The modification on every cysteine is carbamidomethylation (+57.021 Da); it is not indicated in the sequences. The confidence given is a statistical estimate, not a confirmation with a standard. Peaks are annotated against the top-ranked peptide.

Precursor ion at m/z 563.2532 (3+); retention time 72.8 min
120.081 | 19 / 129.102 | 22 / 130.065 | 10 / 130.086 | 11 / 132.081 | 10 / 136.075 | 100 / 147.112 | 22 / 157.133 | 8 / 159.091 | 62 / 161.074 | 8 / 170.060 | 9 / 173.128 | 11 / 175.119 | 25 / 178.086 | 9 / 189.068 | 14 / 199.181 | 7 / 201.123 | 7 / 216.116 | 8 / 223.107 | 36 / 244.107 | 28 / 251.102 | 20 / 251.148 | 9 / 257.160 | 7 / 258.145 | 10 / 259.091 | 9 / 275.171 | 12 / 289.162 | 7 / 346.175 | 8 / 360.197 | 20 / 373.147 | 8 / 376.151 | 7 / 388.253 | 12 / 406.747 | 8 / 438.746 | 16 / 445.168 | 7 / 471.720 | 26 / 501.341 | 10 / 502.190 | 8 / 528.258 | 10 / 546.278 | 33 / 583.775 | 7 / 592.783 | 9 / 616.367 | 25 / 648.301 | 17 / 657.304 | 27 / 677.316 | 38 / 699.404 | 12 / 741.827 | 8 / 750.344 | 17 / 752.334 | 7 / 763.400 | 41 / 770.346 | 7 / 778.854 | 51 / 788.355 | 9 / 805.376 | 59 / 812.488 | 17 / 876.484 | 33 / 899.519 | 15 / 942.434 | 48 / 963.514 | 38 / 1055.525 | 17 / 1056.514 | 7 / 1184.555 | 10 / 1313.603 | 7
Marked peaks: 175.119 -> y_1, 289.162 -> y_2, 360.197 -> y_3, 546.278 -> y_4, 677.316 -> y_5, 805.376 -> y_6, 942.434 -> y_7, 471.720 -> y_7 2+, 1055.525 -> y_8, 528.258 -> y_8 2+, 1184.555 -> y_9, 592.783 -> y_9 2+, 1313.603 -> y_10, 657.304 -> y_10 2+, 750.344 -> y_11 2+, 778.854 -> y_12 2+, 189.068 -> b_2, 788.355 -> y_6-NH3, 583.775 -> y_9-H2O 2+, 648.301 -> y_10-H2O 2+, 741.827 -> y_11-NH3 2+, 770.346 -> y_12-NH3 2+, 161.074 -> a_2, 244.107 -> internal GW, 251.148 -> internal LH, 259.091 -> internal EE, 373.147 -> internal GWE, 445.168 -> internal WEE, 502.190 -> internal GWEE, 159.091 -> imm(W)
Sequences that fit:
1) MGWEELHQMWANR 0.99
Chemical formula: C74H106N22O20S2 | Calculated monoisotopic mass: 1686.7395 Da | Bond coverage: 12 of 12 | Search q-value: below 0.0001

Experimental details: The sample was prepared from Nasonia vitripennis. Cleavage enzyme: trypsin. Spectra were acquired on Q Exactive HF.